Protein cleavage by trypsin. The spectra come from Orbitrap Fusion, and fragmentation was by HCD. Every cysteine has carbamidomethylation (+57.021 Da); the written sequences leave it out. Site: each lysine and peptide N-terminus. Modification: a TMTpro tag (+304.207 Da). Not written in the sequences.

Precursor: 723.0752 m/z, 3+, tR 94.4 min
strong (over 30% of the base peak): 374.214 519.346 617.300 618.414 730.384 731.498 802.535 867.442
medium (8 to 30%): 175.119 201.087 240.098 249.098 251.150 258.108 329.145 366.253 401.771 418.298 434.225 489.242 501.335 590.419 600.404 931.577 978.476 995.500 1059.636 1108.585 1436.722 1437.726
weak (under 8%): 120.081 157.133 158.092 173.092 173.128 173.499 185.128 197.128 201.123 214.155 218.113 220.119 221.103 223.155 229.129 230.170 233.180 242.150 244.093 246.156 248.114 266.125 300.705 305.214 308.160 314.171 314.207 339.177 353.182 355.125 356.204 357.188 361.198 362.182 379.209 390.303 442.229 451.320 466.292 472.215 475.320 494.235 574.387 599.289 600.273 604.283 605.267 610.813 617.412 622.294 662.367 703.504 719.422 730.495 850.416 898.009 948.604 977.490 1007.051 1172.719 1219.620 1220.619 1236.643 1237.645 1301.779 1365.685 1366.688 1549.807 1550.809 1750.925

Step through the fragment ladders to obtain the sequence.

Neutral mass 2166.204 Da (precursor m/z 723.0752, 3+).

For the y series, read from the C-terminus and start from water plus a proton (19.018):
y1 175.119: +156.101 = R
y2 246.156: +71.037 = A
y3 374.214: +128.058 = Q
y4 489.242: +115.028 = D
y5 617.300: +128.058 = Q
y6 730.384: +113.084 = L/I
y7 867.442: +137.058 = H
y8 995.500: +128.058 = Q
y9 1108.585: +113.085 = L/I
y10 1236.643: +128.058 = Q
y11 1365.685: +129.042 = E
y12 1436.722: +71.037 = A
y13 1549.807: +113.085 = L/I
The whole peptide (MH+) lies 617.40 above the last y ion, matching a gap (residues unknown)

b ions in order from the N-terminus, measured from a proton (1.007):
b1 418.298: +417.291 = L/I with the terminal +304.21
b2 519.346: +101.048 = T
b3 618.414: +99.068 = V
b4 731.498: +113.084 = L/I
b5 802.535: +71.037 = A
b6 931.577: +129.042 = E
b7 1059.636: +128.059 = Q
b8 1172.719: +113.083 = L/I

Spectrum assigned to LTVIAEQIQHLQDQAR (calc. 2166.208 Da). The mass differences alone cannot distinguish L from I.

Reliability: 99%
Marked peaks:
y1: 175.119
y2: 246.156
y3: 374.214
y4: 489.242
y5: 617.300
y6: 730.384
y7: 867.442
y7(2+): 434.225
y8: 995.500
y9: 1108.585
y10: 1236.643
y11: 1365.685
y12: 1436.722
y13: 1549.807
b1: 418.298
b2: 519.346
b3: 618.414
b4: 731.498
b5: 802.535
b6: 931.577
b7: 1059.636
b8: 1172.719
b10(2+): 719.422
y1-NH3: 158.092
y2-NH3: 229.129
y3-H2O: 356.204
y3-NH3: 357.188
y4-NH3: 472.215
y5-H2O: 599.289
y5-NH3: 600.273
y7-NH3: 850.416
y8-H2O: 977.490
y8-NH3: 978.476
y10-NH3: 1219.620
b2-H2O: 501.335
b3-H2O: 600.404
a1: 390.303
a3: 590.419
a4: 703.504
int. IA-CO: 157.133
int. AE-CO: 173.092
int. TV-CO: 173.128
int. IA: 185.128
int. AE: 201.087
int. TV: 201.123
int. QI-CO: 214.155
int. HL-CO: 223.155
int. EQ-H2O: 240.098
int. QI: 242.150
int. QD: 244.093
int. HL: 251.150
int. EQ: 258.108
int. QH: 266.125
int. IAE: 314.171
int. TVI: 314.207
int. AEQ: 329.145
int. IQH: 379.209
int. IAEQ: 442.229
int. HLQD: 494.235
intact tag: 305.214
y10-NH3 M+1: 1220.619
y10 M+1: 1237.645
y11 M+1: 1366.688
y12 M+1: 1437.726
y13 M+1: 1550.809